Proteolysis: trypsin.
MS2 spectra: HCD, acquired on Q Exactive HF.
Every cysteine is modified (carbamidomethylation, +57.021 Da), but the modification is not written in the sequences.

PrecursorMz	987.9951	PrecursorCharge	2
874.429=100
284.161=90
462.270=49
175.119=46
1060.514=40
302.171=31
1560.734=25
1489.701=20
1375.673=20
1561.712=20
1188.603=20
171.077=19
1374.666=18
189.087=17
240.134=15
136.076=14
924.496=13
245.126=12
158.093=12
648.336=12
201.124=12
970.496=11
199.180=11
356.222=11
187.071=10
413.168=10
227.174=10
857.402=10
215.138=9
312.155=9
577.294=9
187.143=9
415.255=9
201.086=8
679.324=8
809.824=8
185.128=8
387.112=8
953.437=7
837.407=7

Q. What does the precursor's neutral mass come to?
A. Using (m/z − 1.00728) × 2, the mass is 1973.976 Da.

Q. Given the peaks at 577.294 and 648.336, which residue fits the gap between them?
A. The residue matching the gap of 71.042 is alanine (A), residue mass 71.037.

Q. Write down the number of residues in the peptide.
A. Length: 18 residues.

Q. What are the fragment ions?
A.
m/z 175.12: y1 +R
m/z 462.27: y4 +TVS
m/z 577.29: y5 +D
m/z 648.34: y6 +A
m/z 874.43: y8 +PE
m/z 1060.51: y9 +W
m/z 1188.60: y10 +K
m/z 1374.67: y12 +GE
m/z 1489.70: y13 +D
m/z 1560.73: y14 +A
m/z 837.41: y15++ +L
m/z 189.09: b2 +ST
m/z 302.17: b3 +L
m/z 415.26: b4 +L
m/z 158.09: y1-NH3
m/z 245.13: y2-NH3
m/z 857.40: y8-NH3
m/z 679.32: y12-NH3++
m/z 171.08: b2-H2O
m/z 284.16: b3-H2O
m/z 185.13: internal-LA
m/z 187.07: internal-AD
m/z 187.14: internal-TL-CO
m/z 199.18: internal-LL-CO
m/z 201.09: internal-EA
m/z 201.12: internal-TV
m/z 215.14: internal-TL
m/z 227.17: internal-LL
m/z 413.17: internal-PEAD
m/z 1375.67: y12 iso1

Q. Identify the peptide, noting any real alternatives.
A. STLLADGEKWPEADTVSR [99%]

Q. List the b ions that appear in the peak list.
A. b2, b3 and b4.

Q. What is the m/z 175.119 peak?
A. The peak at m/z 175.119 is y1: the last residue (R), charge 1+.